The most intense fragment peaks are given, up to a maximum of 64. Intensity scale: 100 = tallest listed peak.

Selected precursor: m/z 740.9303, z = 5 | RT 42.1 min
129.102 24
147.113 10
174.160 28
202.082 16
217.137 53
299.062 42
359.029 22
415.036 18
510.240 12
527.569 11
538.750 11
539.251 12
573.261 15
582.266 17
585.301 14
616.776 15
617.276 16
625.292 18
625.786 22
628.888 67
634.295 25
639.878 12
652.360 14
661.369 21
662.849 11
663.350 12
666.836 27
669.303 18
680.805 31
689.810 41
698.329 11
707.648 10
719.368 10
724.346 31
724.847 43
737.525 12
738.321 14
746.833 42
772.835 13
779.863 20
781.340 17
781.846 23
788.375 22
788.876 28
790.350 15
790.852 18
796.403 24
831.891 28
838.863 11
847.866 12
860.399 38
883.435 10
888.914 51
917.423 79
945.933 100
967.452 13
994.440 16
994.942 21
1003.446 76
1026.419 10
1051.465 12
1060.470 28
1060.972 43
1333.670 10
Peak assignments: 147.11 = y1 +K, 585.30 = y10(2+), 666.84 = y11(2+) +Y, 724.35 = y12(2+) +D, 788.38 = y13(2+) +Q, 831.89 = y14(2+) +S, 860.40 = y15(2+) +G, 888.91 = y16(2+) +G, 917.42 = y17(2+) +G, 945.93 = y18(2+) +G, 1003.45 = y19(2+) +N[+0.9840], 669.30 = y19(3+), 1060.47 = y20(2+) +N, 719.37 = b6, 510.24 = b9(2+) +DGQ, 538.75 = b10(2+) +G, 582.27 = b11(2+) +S, 625.79 = b12(2+) +S, 689.81 = b13(2+) +Q, 746.83 = b14(2+) +N, 790.35 = b15(2+) +S, 129.10 = y1-H2O, 779.86 = y13-NH3(2+), 994.44 = y19-H2O(2+), 994.94 = y19-NH3(2+), 1051.47 = y20-H2O(2+), 573.26 = b11-H2O(2+), 616.78 = b12-H2O(2+), 680.81 = b13-H2O(2+), 738.32 = b14-NH3(2+), 781.34 = b15-H2O(2+), 838.86 = b16-NH3(2+), 217.14 = a2, 202.08 = NS internal, 539.25 = b10(2+) isotope, 617.28 = b12-H2O(2+) isotope, 724.85 = y12(2+) isotope, 781.85 = b15-H2O(2+) isotope, 788.88 = y13(2+) isotope, 790.85 = b15(2+) isotope, 1060.97 = y20(2+) isotope
Candidate sequences:
1) MISHLHDGQGSSQNSNN[+0.9840]GGGGSQDYFERPTSGTFK as its M+2 isotope, 0.80
2) MISHLHDGQGSSQNSN[+0.9840]NGGGGSQDYFERPTSGTFK as its M+2 isotope, 0.05
Source protein: Probable circularly permuted 1,3-beta-glucanase TOS1 (TOS1, A0A1D8PJA8)
Taxon: Candida albicans

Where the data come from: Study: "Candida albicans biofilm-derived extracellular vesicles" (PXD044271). Taxon: Candida albicans. Conditions of this sample: strain: SC5314; material: biofilm-derived extracellular vesicles; medium: RPMI 1640 with HEPES; time: 48 h biofilm growth. Protease used: trypsin. The spectra were recorded on Q Exactive HF.